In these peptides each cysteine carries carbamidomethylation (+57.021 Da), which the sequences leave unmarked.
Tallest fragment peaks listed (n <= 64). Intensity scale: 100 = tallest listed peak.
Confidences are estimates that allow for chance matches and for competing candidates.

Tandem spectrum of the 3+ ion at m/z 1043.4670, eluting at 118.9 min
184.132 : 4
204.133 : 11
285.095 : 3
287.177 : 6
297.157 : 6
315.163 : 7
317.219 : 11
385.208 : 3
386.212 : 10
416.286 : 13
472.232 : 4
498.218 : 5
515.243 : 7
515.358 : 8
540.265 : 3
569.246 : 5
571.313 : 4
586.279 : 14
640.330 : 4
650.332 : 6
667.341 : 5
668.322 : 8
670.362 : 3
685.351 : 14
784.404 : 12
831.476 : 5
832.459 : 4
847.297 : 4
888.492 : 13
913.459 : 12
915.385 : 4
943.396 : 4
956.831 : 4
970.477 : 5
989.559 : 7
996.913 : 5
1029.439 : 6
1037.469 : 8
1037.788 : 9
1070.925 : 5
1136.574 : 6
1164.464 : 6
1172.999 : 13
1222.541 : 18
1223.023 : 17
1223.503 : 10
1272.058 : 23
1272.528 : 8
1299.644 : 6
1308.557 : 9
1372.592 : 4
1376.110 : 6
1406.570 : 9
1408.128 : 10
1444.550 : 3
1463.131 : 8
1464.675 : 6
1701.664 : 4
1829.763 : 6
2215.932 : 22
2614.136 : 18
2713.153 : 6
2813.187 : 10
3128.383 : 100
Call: NSLAEAVVEGTGDHCCEYM[+15.9949]TGGCVVVLGK
Match confidence: almost certain
Mods: oxidation on M19
Precursor mass error: +2.3 ppm
Explained intensity: 75%
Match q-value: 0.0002
Fragment ions: 204.13 [y2+], 287.18 [a3+], 297.16 [b3-H2O+], 315.16 [b3+], 317.22 [y3+], 385.21 [LAEA internal], 416.29 [y4+], 498.22 [b5-NH3+], 515.24 [b5+], 515.36 [y5+], 569.25 [b6-NH3+], 586.28 [b6+], 650.33 [y12++], 667.34 [b7-H2O+], 668.32 [b7-NH3+], 685.35 [b7+], 831.48 [y8+], 888.49 [y9+], 913.46 [b9+], 915.39 [b17++], 943.40 [y16++], 970.48 [b10+], 989.56 [y10+], 996.91 [b18++], 1029.44 [y18++], 1037.47 [precursor-H2O+++], 1037.79 [precursor-NH3+++], 1136.57 [y11+], 1164.46 [y21-NH3++], 1173.00 [y21++], 1222.54 [y22++], 1272.06 [y23++], 1299.64 [y12+], 1406.57 [b26++], 1463.13 [b27++], 1829.76 [b17+], 2215.93 [y20+], 2614.14 [y24+], 2713.15 [b25+], 3128.38 [precursor+]

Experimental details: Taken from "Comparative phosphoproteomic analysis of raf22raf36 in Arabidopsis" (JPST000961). The sample under study is from Arabidopsis thaliana. Proteolysis: trypsin. Recorded on TripleTOF 5600.